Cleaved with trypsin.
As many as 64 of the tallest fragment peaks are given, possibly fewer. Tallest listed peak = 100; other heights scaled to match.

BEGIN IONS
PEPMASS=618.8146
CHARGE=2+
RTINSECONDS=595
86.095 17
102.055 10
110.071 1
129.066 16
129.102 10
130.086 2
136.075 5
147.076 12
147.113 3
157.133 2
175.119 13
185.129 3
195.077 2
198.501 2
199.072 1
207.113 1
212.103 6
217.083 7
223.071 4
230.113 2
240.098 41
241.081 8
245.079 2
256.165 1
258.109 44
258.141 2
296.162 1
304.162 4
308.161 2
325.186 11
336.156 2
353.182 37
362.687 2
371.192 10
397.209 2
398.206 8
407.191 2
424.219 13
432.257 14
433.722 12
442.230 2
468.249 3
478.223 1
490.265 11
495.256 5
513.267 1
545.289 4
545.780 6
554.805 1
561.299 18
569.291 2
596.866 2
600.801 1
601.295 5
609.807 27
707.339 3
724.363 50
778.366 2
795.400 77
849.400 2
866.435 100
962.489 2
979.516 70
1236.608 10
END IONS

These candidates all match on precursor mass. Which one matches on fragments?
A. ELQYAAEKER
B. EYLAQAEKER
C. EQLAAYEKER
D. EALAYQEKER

Option C. b and y ions with a match: 7 for A, 4 for B, 16 for C and 4 for D.

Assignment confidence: 99%
Fragment ions: 866.44: y7; 795.40: y6; 979.52: y8; 724.36: y5; 258.11: b2; 240.10: b2-H2O; 353.18: b3-H2O; 609.81: prec-H2O²⁺; 561.30: y4; 86.10: Imm-L/I; 432.26: y3; 424.22: b4-H2O; 175.12: y1; 433.72: y7²⁺; 490.27: y8²⁺; 371.19: b3; 102.06: a1; 241.08: b2-NH3; 398.21: y6²⁺; 545.78: y9-NH3²⁺; 136.08: Imm-Y; 495.26: b5-H2O; 304.16: y2; 545.29: y9-H2O²⁺; 707.34: y5-NH3; 185.13: internal LA; 362.69: y5²⁺; 962.49: y8-NH3; 442.23: b4; 230.11: a2; 778.37: y6-NH3; 157.13: internal LA-CO; 256.17: internal LAA; 513.27: b5